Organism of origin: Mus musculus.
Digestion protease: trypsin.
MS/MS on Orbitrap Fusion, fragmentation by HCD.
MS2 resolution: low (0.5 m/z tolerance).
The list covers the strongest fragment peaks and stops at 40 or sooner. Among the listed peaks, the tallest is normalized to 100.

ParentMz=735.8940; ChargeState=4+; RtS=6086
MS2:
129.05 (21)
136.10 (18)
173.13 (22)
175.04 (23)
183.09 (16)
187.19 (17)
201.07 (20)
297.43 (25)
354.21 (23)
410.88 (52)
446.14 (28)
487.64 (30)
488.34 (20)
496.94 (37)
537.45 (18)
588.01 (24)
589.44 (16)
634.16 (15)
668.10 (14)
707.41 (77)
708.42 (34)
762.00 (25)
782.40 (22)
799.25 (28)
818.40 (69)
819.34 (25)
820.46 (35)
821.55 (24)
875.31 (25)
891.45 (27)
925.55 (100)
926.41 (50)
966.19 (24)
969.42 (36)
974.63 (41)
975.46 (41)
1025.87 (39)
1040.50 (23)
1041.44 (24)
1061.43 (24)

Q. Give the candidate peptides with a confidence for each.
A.
- GRLVAPLLATVTILDDDHAGIFSFQDR	0.99

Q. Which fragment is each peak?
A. y_1 175.04; b_7(2+) 354.21; b_8(2+) 410.88; b_9(2+) 446.14; b_10(2+) 496.94; y_10(2+) 589.44; y_5-H2O 634.16; b_7 707.41; b_7 M+1 708.42; y_13(2+) 762.00; y_6 799.25; y_14(2+) 818.40; b_8 820.46; b_8 M+1 821.55; y_15(2+) 875.31; b_9 891.45; y_16(2+) 925.55; y_8 969.42; y_17(2+) or b_10-H2O 974.63; y_18(2+) 1025.87; y_9 1040.50; y_19(2+) 1061.43

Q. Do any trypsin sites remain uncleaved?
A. Cleavage did not occur after R2; the total is 1.